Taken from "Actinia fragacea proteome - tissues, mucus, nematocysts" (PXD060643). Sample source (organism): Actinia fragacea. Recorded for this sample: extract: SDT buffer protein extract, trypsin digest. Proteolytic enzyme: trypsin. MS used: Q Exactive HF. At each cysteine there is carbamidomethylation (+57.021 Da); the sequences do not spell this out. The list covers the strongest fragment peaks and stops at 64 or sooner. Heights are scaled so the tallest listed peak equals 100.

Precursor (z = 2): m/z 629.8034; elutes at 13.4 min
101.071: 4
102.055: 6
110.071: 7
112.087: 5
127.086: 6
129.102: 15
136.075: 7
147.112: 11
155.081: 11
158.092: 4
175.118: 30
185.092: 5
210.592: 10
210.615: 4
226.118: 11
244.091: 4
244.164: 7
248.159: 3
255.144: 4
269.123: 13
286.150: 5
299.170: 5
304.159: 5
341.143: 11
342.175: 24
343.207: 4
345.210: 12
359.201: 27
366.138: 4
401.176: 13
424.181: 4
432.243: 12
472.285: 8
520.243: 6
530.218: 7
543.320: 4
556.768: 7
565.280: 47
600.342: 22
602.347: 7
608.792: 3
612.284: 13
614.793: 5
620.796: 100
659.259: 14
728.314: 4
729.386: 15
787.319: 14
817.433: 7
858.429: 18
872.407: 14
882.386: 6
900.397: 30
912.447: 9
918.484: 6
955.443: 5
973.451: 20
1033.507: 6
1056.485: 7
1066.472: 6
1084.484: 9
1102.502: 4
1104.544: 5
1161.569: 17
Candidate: ERDEEGALPSR
How sure: confident
Could also be: none
Mods: none | Monoisotopic mass: 1257.5949 Da | Precursor error: -2.1 ppm | Explained intensity: 66% | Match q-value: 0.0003 | Neutral mass: 1257.592 Da
Assignments: 175.118 -> y1; 359.201 -> y3; 472.285 -> y4; 543.320 -> y5; 600.342 -> y6; 729.386 -> y7; 858.429 -> y8; 973.451 -> y9; 565.280 -> y10^2+; 286.150 -> b2; 401.176 -> b3; 530.218 -> b4; 659.259 -> b5; 787.319 -> b7; 900.397 -> b8; 1084.484 -> b10; 158.092 -> y1-NH3; 342.175 -> y3-NH3; 955.443 -> y9-H2O; 556.768 -> y10-NH3^2+; 269.123 -> b2-NH3; 882.386 -> b8-H2O; 1066.472 -> b10-H2O; 102.055 -> a1; 872.407 -> a8; 1056.485 -> a10; 620.796 -> precursor-H2O^2+; 185.092 -> int. PS; 112.087 -> immonium R-NH3